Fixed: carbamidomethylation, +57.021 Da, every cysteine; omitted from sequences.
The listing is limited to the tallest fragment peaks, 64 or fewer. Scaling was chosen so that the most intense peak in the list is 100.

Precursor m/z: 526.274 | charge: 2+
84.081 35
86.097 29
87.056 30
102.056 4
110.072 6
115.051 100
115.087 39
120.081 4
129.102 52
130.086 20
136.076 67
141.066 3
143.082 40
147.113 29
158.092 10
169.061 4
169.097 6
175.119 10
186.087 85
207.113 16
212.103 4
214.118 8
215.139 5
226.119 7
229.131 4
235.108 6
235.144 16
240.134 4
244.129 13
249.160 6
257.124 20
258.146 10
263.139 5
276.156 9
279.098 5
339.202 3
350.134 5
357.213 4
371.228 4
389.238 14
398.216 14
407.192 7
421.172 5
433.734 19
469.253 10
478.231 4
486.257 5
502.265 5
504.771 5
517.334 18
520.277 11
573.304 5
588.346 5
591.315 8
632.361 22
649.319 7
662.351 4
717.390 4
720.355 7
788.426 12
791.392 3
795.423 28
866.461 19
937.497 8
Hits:
- (carb)-AAAYDKLEK (prob. 99%)
Explained intensity: 84%; Cleavages seen: 8 of 8; Source protein: Myosin-11 (MYH11, P35749); Location: 1412-1420; Taxon: Homo sapiens; Order taken from the database: none
Peak labels:
84.081 Imm-K-NH3
86.097 Imm-L/I
87.056 a1
102.056 Imm-E
115.051 b1
115.087 internal-AA-CO
129.102 y1-H2O
130.086 y1-NH3
136.076 Imm-Y
143.082 internal-AA
147.113 y1
158.092 a2
186.087 b2
207.113 internal-AY-CO
229.131 a3
235.108 internal-AY
244.129 internal-DK
257.124 b3
258.146 y2-H2O
276.156 y2
279.098 internal-YD
350.134 internal-AYD
357.213 internal-DKL
371.228 y3-H2O
389.238 y3
398.216 y6++
407.192 internal-YDK
421.172 internal-AAYD
433.734 y7++
469.253 y8++
478.231 internal-AYDK
486.257 internal-DKLE
517.334 y4
520.277 internal-YDKL
632.361 y5
795.423 y6
866.461 y7
937.497 y8

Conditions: The sample derives from Homo sapiens. Recorded for this sample: material: lung tissue; clinical group: lung squamous cell carcinoma tumor; method: label-free LC-MS/MS, Q Exactive, basic reversed-phase fractionation; fraction: bRPLC fraction 10. The proteins were cleaved with trypsin. Method used for fragmentation: HCD.